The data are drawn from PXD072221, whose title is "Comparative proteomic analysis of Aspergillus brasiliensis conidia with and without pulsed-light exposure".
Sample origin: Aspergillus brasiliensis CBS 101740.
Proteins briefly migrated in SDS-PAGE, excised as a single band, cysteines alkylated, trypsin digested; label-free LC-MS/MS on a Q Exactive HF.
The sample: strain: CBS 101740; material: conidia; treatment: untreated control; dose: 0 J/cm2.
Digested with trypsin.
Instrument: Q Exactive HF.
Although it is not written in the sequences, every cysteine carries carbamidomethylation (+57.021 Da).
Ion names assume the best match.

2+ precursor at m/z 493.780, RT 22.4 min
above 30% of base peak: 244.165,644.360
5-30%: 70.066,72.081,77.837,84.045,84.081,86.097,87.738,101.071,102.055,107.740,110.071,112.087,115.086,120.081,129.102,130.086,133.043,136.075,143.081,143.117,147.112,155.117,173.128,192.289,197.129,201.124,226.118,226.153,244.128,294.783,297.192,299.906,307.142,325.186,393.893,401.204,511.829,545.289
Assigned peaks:
147.11 → y1
244.17 → y2
545.29 → y5
644.36 → y6
143.08 → b2
244.13 → b3
129.10 → y1-H2O
130.09 → y1-NH3
226.15 → y2-H2O
226.12 → b3-H2O
325.19 → b4-H2O
115.09 → a2
173.13 → int TV-CO
201.12 → int TV
401.20 → int VSVD
70.07 → imm. P
72.08 → imm. V
84.08 → imm. K-NH3
Possible peptides:
* AATVVSVDPK (confidence 99%)
Formula: C43H75N11O15
Monoisotopic mass: 985.5444 Da
Explained intensity: 67%
Cleavages seen: 6 of 9
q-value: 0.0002
Species: Aspergillus brasiliensis
Neutral mass: 985.545 Da